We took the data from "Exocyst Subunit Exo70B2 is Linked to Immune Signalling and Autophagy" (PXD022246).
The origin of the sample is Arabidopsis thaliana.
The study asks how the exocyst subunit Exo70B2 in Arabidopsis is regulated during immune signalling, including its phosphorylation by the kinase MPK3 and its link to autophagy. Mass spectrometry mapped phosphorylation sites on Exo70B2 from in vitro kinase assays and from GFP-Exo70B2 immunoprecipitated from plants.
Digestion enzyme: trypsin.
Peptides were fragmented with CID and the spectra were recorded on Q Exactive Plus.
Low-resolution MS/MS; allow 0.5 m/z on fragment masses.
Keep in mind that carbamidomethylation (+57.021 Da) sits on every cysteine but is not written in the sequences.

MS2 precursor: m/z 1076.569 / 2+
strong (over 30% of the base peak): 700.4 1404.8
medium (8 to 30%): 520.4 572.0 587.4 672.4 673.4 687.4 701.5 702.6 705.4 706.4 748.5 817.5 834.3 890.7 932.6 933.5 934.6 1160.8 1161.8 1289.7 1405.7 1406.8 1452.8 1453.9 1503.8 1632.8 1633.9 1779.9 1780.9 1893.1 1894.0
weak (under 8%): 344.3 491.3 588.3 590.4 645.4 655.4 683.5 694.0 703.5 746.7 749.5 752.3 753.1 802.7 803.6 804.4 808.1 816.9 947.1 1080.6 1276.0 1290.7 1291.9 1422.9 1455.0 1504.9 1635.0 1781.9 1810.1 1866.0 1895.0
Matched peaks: 520.4 = y4, 748.5 = y6, 1452.8 = y12, 1810.1 = y15, 587.4 = b5, 700.4 = b6, 1160.8 = b10, 1289.7 = b11, 645.4 = b11²⁺, 1404.8 = b12, 1503.8 = b13, 1632.8 = b14, 1779.9 = b15, 890.7 = b15²⁺, 1893.1 = b16, 947.1 = b16²⁺, 683.5 = b6-NH3, 572.0 = b10-H2O²⁺, 672.4 = a6, 932.6 = a8, 588.3 = b5+i, 701.5 = b6+i, 749.5 = y6+i, 1161.8 = b10+i, 1290.7 = b11+i, 1405.7 = b12+i, 1453.9 = y12+i, 1504.9 = b13+i, 1780.9 = b15+i, 1894.0 = b16+i
First choice: RGEPFIPYTVEDVEFIIK - 0.99
Molecular formula: C102H154N22O29; Bonds covered: 10 of 17; Precursor neutral mass: 2151.123 Da; Order taken from the database: R1-E3, P4-F5, P7-V10, I17-K18